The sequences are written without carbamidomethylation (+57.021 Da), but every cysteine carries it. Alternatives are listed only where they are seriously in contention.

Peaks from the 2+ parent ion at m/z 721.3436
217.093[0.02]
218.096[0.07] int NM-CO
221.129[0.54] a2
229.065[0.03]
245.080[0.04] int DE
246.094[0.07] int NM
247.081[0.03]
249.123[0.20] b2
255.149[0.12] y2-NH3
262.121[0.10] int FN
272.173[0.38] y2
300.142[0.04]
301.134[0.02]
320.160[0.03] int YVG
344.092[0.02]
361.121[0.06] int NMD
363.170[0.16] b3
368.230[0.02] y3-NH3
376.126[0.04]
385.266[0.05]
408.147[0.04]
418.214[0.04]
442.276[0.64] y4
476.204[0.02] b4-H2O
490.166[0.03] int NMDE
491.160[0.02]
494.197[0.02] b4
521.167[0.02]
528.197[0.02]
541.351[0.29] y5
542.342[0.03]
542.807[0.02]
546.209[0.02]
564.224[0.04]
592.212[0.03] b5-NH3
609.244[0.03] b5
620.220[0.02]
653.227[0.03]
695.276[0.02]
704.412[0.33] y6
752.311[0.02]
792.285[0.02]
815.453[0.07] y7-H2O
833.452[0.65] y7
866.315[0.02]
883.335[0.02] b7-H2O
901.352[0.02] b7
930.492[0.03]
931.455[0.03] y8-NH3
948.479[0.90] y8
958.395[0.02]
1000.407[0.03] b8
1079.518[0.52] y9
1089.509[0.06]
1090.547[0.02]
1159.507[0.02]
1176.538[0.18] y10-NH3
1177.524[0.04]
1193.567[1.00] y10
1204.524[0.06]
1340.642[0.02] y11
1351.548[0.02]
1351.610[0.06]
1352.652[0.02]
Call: TFNMDEYVGIPR
Chance of being right: 99%
Mods: none; Formula: C64H96N16O20S; Explained intensity: 87%; Bonds covered: 9 of 11; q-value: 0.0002; Precursor neutral mass: 1440.673 Da

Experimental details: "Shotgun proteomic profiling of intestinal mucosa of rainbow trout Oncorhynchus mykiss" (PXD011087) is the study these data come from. This sample is of Oncorhynchus mykiss origin. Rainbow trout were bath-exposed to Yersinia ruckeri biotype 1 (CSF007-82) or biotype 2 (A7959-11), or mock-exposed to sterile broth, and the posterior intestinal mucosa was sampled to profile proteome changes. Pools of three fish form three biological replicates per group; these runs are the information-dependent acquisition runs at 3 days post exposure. The sample: material: posterior intestinal mucosa; treatment: Yersinia ruckeri biotype 2 (A7959-11) bath exposure; time: 3 days post exposure; extract: FASP tryptic digest. The proteins were cleaved with trypsin. Measured on TripleTOF 5600.